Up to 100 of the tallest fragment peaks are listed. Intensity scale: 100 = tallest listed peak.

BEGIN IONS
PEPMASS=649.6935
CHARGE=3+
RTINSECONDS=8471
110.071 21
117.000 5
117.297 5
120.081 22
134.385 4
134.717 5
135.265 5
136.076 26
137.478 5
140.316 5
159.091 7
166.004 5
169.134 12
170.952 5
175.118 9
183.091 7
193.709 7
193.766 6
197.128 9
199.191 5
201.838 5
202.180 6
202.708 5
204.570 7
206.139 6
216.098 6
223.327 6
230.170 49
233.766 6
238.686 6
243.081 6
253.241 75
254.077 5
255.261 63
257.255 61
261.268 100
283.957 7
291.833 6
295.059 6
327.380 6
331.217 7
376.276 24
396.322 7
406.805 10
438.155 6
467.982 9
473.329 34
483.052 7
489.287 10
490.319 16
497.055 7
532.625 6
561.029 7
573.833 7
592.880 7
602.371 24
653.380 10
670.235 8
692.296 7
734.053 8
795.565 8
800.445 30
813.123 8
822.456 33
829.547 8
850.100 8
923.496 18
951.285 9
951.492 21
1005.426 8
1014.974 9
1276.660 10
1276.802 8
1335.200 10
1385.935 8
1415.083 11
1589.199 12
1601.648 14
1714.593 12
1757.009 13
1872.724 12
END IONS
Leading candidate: [+229.1629]-TGTLYGEPVFYNK[+229.1629]
Reliability: 99%
Elemental formula: C86[13C]8H141N17[15N]2O25
Backbone bonds with an ion: 9 of 12
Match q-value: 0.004
Neutral mass: 1946.059 Da
Order not shown by the fragments: G2-T3, Y5-G6, P8-V9
Ions assigned: 230.170 = intact tag, 822.456 = b6, 800.445 = y4, 136.076 = immonium Y, 602.371 = b4, 376.276 = y1, 120.081 = immonium F, 951.492 = b7, 490.319 = y2, 489.287 = b3, 653.380 = y3, 331.217 = b1

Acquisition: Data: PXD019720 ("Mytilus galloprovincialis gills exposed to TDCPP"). Organism(s): Mytilus galloprovincialis. The digest was prepared with trypsin. Acquisition was done on LTQ Orbitrap Elite.